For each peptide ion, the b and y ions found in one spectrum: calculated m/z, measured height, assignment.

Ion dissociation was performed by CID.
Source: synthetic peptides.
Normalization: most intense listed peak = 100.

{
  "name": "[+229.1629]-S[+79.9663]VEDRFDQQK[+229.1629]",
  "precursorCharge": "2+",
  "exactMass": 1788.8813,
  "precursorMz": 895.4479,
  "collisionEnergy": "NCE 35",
  "mz": [376.276, 397.169, 448.707, 496.237, 504.334, 522.242, 525.798, 579.755, 583.312, 625.280, 632.393, 643.784, 647.833, 697.367, 707.814, 740.307, 747.420, 1043.476, 1050.589, 1158.503, 1165.616, 1286.562, 1294.659, 1393.727, 1414.620],
  "abundance": [48, 4, 2, 2, 12, 6, 9, 3, 5, 12, 100, 17, 5, 13, 92, 33, 18, 7, 61, 39, 18, 5, 5, 10, 8],
  "ion": ["y1", "b1", "b5++", "b2", "y2", "b6++", "y6++", "b7++", "y7++", "b3", "y3", "b8++", "y8++", "y9++", "b9++", "b4", "y4", "b6", "y6", "b7", "y7", "b8", "y8", "y9", "b9"]
}

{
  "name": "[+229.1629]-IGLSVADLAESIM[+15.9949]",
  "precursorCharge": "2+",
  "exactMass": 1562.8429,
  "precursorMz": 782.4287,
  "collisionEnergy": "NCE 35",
  "mz": [279.137, 343.254, 366.169, 495.212, 513.360, 566.249, 600.392, 679.333, 699.460, 770.497, 794.360, 865.397, 885.524, 998.608, 1051.498, 1069.646, 1198.688, 1221.603, 1285.720, 1398.804],
  "abundance": [16, 11, 26, 21, 21, 26, 84, 11, 47, 21, 5, 16, 47, 100, 11, 90, 84, 11, 42, 37],
  "ion": ["y2", "b1", "y3", "y4", "b3", "y5", "b4", "y6", "b5", "b6", "y7", "y8", "b7", "b8", "y10", "b9", "b10", "y12", "b11", "b12"]
}

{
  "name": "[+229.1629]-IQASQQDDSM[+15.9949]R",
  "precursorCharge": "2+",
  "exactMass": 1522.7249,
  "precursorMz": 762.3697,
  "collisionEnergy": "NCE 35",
  "mz": [343.254, 409.186, 471.313, 524.213, 542.350, 591.246, 629.382, 639.240, 885.499, 895.357, 982.389, 1000.526, 1053.427, 1115.553, 1181.485, 1202.585, 1349.620],
  "abundance": [20, 42, 19, 55, 15, 3, 9, 5, 11, 4, 10, 88, 13, 100, 17, 5, 5],
  "ion": ["b1", "y3", "b2", "y4", "b3", "y10++", "b4", "y5", "b6", "y7", "y8", "b7", "y9", "b8", "y10", "b9", "b10"]
}

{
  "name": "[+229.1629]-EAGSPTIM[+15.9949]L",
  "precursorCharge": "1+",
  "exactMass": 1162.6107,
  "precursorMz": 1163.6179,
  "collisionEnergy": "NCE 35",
  "mz": [359.213, 392.221, 430.250, 487.271, 574.303, 590.322, 671.356, 677.354, 734.375, 772.404, 805.412, 885.488, 1032.523],
  "abundance": [14, 2, 24, 21, 100, 25, 5, 3, 1, 44, 7, 96, 24],
  "ion": ["b1", "y3", "b2", "b3", "b4", "y5", "b5", "y6", "y7", "b6", "y8", "b7", "b8"]
}

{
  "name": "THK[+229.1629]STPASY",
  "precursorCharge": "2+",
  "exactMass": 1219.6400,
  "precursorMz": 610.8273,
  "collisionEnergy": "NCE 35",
  "mz": [182.081, 239.114, 269.113, 340.150, 342.206, 392.729, 437.203, 476.774, 491.774, 520.290, 538.251, 560.303, 596.372, 683.404, 784.451, 982.541],
  "abundance": [5, 20, 12, 7, 2, 15, 71, 54, 12, 100, 22, 15, 46, 7, 73, 17],
  "ion": ["y1", "b2", "y2", "y3", "b4++", "b5++", "y4", "b7++", "y7++", "b8++", "y5", "y8++", "b3", "b4", "b5", "y7"]
}